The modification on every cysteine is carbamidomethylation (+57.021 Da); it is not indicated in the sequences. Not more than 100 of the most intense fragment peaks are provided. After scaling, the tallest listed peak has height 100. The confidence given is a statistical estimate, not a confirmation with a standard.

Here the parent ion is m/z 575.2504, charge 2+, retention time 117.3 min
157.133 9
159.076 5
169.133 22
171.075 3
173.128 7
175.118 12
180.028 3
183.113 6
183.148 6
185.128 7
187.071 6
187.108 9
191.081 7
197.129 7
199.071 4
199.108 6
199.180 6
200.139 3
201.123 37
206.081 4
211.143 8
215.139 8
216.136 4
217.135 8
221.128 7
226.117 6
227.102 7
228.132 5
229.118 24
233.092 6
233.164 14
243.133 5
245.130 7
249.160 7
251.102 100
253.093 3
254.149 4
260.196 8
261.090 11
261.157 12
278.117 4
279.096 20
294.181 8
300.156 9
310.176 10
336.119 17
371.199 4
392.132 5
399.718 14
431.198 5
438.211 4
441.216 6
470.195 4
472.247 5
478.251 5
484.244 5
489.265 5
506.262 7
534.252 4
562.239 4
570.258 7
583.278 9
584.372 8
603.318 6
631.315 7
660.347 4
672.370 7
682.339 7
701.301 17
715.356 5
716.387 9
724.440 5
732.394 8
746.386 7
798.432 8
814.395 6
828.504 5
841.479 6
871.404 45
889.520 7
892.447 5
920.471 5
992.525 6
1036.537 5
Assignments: y2 +YK at 310.176 | y3 +M at 441.216 | y4 +E at 570.258 | y5 +M at 701.301 | y7 +GL at 871.404 | b2 +DY at 279.096 | b3 +G at 336.119 | b2-18 at 261.090 | a2 at 251.102 | int(MEM) at 392.132 | int(GLME) at 431.198
Matches:
#1 DYGLMEMYK	0.99
Modifications: none
Formula: C51H76N10O16S2
Calculated mass: 1148.4882 Da
Mass error: -1.7 ppm
Matched intensity: 31%
Bonds covered: 6 of 8
Protein: DNA-directed RNA polymerase subunit beta (rpoB, O67762)
Residues: 381-389
Species: Aquifex aeolicus
Observed mass: 1148.486 Da
Order not fixed by the main ion series: D1-Y2, Y8-K9

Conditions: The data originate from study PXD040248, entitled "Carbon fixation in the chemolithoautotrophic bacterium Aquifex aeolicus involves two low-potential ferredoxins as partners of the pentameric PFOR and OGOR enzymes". Taxonomy: Aquifex aeolicus. Sample details: strain: VF5; material: cells; medium: SME mineral medium with thiosulfate under H2/CO2; time: late exponential phase; extract: total protein extract (5% SDS), S-Trap digestion. Peptides were produced with trypsin as the protease. Recorded with HCD fragmentation (instrument: Q Exactive).